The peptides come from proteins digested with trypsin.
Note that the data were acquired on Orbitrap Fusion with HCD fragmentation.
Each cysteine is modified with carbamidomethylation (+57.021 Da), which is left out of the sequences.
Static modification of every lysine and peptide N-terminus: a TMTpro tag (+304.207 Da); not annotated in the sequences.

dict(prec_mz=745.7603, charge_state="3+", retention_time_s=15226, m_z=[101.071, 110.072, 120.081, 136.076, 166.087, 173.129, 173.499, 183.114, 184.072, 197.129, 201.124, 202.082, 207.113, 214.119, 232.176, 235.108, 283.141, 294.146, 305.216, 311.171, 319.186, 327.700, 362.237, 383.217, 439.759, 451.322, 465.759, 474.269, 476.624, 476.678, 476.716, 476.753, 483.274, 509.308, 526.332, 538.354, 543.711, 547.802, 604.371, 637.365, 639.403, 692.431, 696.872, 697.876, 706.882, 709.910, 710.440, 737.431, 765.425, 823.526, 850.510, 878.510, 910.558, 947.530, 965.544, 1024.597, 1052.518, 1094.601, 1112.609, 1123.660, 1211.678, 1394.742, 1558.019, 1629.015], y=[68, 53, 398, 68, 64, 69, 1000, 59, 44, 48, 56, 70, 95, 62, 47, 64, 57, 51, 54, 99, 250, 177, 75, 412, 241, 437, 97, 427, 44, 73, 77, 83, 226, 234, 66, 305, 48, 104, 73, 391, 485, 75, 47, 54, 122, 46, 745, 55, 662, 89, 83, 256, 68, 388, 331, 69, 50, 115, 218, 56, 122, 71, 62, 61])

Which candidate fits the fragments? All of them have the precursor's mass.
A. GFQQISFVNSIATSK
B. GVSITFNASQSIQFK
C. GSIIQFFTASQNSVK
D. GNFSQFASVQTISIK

Best fit: A
b and y ions matched: 16 for A, 3 for B, 2 for C and 2 for D.

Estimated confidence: high
Assignments: 101.071 = Imm-Q, 120.081 = Imm-F, 173.129 = int IS-CO, 183.114 = int IS-H2O, 184.072 = int NS-H2O, 201.124 = int IS, 202.082 = int NS, 207.113 = int SF-CO, 214.119 = int VN, 235.108 = int SF, 305.216 = cleaved tag, 362.237 = b1, 451.322 = y1, 509.308 = b2, 538.354 = y2, 637.365 = b3, 639.403 = y3, 692.431 = y4-H2O, 710.440 = y4, 737.431 = a4, 765.425 = b4, 823.526 = y5, 850.510 = a5, 878.510 = b5, 910.558 = y6, 947.530 = b6-H2O, 965.544 = b6, 1024.597 = y7, 1094.601 = b7-H2O, 1112.609 = b7, 1123.660 = y8, 1211.678 = b8, 1394.742 = b10-H2O